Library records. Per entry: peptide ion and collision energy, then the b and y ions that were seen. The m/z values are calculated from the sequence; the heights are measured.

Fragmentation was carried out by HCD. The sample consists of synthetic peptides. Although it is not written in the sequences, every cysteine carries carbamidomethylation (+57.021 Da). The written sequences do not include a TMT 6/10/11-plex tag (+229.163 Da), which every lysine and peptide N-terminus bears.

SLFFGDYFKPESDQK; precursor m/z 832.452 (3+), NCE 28
317.202=0.12 [b1];
376.276=0.07 [y1];
430.286=0.13 [b2];
466.748=0.05 [y6^2+];
504.334=0.51 [y2];
577.355=0.15 [b3];
619.361=0.03 [y3];
645.377=0.15 [y7^2+];
706.393=0.10 [y4];
718.911=0.07 [y8^2+];
724.423=0.09 [b4];
782.434=1.00 [b9^2+];
800.443=0.97 [y9^2+];
835.436=0.02 [y5];
857.956=0.02 [y10^2+];
886.467=0.10 [y11^2+];
895.482=0.13 [b11^2+];
896.472=0.42 [b6];
932.489=0.42 [y6];
938.998=0.03 [b12^2+];
960.001=0.12 [y12^2+];
996.511=0.43 [b13^2+];
1033.535=0.10 [y13^2+];
1059.535=0.03 [b7];
1060.541=0.04 [b14^2+];
1090.077=0.06 [y14^2+];
1206.603=0.03 [b8]

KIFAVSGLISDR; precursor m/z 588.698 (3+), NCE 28
175.119=1.00 [y1];
290.146=0.04 [y2];
294.218=0.31 [b1^2+];
350.760=0.41 [b2^2+];
377.178=0.06 [y3];
424.294=0.57 [b3^2+];
459.812=0.66 [b4^2+];
490.262=0.12 [y4];
509.347=0.48 [b5^2+];
552.863=0.24 [b6^2+];
581.373=0.67 [b7^2+];
587.428=0.07 [b1];
637.915=0.65 [b8^2+];
660.367=0.20 [y6];
694.458=0.26 [b9^2+];
737.974=0.04 [b10^2+];
747.400=0.49 [y7];
795.487=0.66 [b11^2+];
846.468=0.29 [y8];
917.505=0.31 [y9];
1064.573=0.22 [y10];
1161.740=0.04 [b7];
1177.658=0.13 [y11];
1274.824=0.05 [b8]

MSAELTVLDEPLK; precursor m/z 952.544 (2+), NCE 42
361.211=0.53 [b1];
376.276=0.96 [y1];
448.243=0.52 [b2];
489.360=0.12 [y2];
519.280=0.39 [b3];
586.413=0.85 [y3];
648.322=1.00 [b4];
715.455=0.21 [y4];
761.406=0.40 [b5];
830.482=0.08 [y5];
862.454=0.38 [b6];
961.523=0.10 [b7];
1042.635=0.03 [y7];
1074.607=0.04 [b8];
1143.682=0.03 [y8];
1189.634=0.14 [b9];
1256.766=0.01 [y9];
1318.676=0.03 [b10]

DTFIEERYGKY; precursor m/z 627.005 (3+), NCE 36
182.081=0.26 [y1];
345.197=0.23 [b1];
446.245=0.20 [b2];
458.266=0.26 [y5^2+];
522.787=1.00 [y6^2+];
539.339=0.24 [y2];
560.795=0.16 [b7^2+];
587.309=0.04 [y7^2+];
593.313=0.67 [b3];
596.361=0.47 [y3];
643.851=0.06 [y8^2+];
706.397=0.47 [b4];
717.385=0.13 [y9^2+];
759.424=0.50 [y4];
767.909=0.54 [y10^2+];
835.440=0.58 [b5];
964.482=0.19 [b6]

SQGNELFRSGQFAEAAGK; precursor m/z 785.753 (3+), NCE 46
317.202=0.60 [b1];
376.276=0.31 [y1];
433.297=0.63 [y2];
445.261=0.37 [b2];
502.282=0.23 [b3];
504.334=0.40 [y3];
575.371=0.45 [y4];
616.325=0.62 [b4];
704.414=0.16 [y5];
717.370=0.53 [b11^2+];
745.368=1.00 [b5];
775.451=0.19 [y6];
826.423=0.08 [b13^2+];
858.452=0.47 [b6];
922.520=0.09 [y7];
1005.520=0.18 [b7];
1194.632=0.05 [y10]

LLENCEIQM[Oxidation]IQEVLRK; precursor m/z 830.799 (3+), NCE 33
266.692=0.03 [y2^2+];
323.234=0.04 [y3^2+];
343.254=1.00 [b1];
372.768=0.23 [y4^2+];
376.276=0.73 [y1];
437.290=0.06 [y5^2+];
456.338=0.62 [b2];
501.319=0.11 [y6^2+];
532.377=0.09 [y2];
557.861=0.17 [y7^2+];
585.381=0.62 [b3];
631.379=0.03 [y8^2+];
645.461=0.09 [y3];
695.408=0.05 [y9^2+];
699.424=0.44 [b4];
744.529=0.13 [y4];
751.950=0.05 [y10^2+];
816.471=0.04 [y11^2+];
859.455=0.25 [b5];
873.572=0.18 [y5];
896.487=0.04 [y12^2+];
953.508=0.07 [y13^2+];
988.497=0.90 [b6];
1001.630=0.29 [y6];
1018.029=0.06 [y14^2+];
1074.571=0.19 [y15^2+];
1101.581=0.49 [b7];
1114.715=0.19 [y7];
1229.640=0.27 [b8];
1261.750=0.04 [y8];
1389.809=0.04 [y9]

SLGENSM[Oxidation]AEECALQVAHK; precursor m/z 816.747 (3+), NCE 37
257.171=0.33 [y2^2+];
292.690=0.16 [y3^2+];
317.202=0.11 [b1];
342.224=0.09 [y4^2+];
376.276=0.87 [y1];
406.253=0.04 [y5^2+];
430.286=0.14 [b2];
462.795=0.08 [y6^2+];
487.308=0.07 [b3];
498.314=0.03 [y7^2+];
513.335=0.88 [y2];
578.329=0.03 [y8^2+];
584.372=1.00 [y3];
616.350=0.21 [b4];
642.850=0.03 [y9^2+];
683.440=0.51 [y4];
730.393=0.26 [b5];
742.890=0.01 [y11^2+];
811.499=0.26 [y5];
817.425=0.56 [b6];
924.583=0.14 [y6];
964.461=0.22 [b7];
995.620=0.07 [y7];
1035.498=0.13 [b8];
1155.651=0.05 [y8];
1164.540=0.08 [b9];
1284.693=0.02 [y9];
1293.583=0.06 [b10];
1524.651=0.02 [b12];
1637.735=0.01 [b13]

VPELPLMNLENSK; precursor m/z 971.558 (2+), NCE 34
329.239=1.00 [b1];
376.276=0.06 [y1];
463.308=0.06 [y2];
555.334=0.15 [b3];
577.351=0.09 [y3];
637.852=0.07 [y9^2+];
668.418=0.14 [b4];
694.394=0.03 [y10^2+];
706.393=0.06 [y4];
807.442=0.09 [y12^2+];
819.477=0.04 [y5];
878.555=0.02 [b6];
933.520=0.05 [y6];
1009.595=0.01 [b7];
1064.561=0.03 [y7];
1274.698=0.13 [y9];
1387.782=0.02 [y10];
1613.877=0.09 [y12]

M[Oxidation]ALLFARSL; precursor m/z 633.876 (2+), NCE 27
132.102=0.05 [y1];
219.134=0.29 [y2];
375.235=0.07 [y3];
377.206=0.32 [b1];
446.272=0.12 [y4];
448.243=0.18 [b2];
524.812=1.00 [b7^2+];
561.327=0.24 [b3];
568.328=0.40 [b8^2+];
593.341=0.23 [y5];
674.411=0.44 [b4];
706.425=0.16 [y6];
819.509=0.17 [y7];
821.479=0.25 [b5];
890.546=0.36 [y8];
892.516=0.17 [b6];
1048.617=0.09 [b7]

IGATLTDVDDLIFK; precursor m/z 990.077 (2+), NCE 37
343.254=0.37 [b1];
376.276=1.00 [y1];
400.276=0.12 [b2];
471.313=0.25 [b3];
523.344=0.61 [y2];
572.361=0.24 [b4];
636.428=0.24 [y3];
685.445=0.20 [b5];
749.512=0.33 [y4];
786.492=0.10 [b6];
864.539=0.33 [y5];
901.519=0.57 [b7];
979.566=0.24 [y6];
1000.588=0.14 [b8];
1078.635=0.12 [y7];
1115.615=0.22 [b9];
1230.641=0.18 [b10]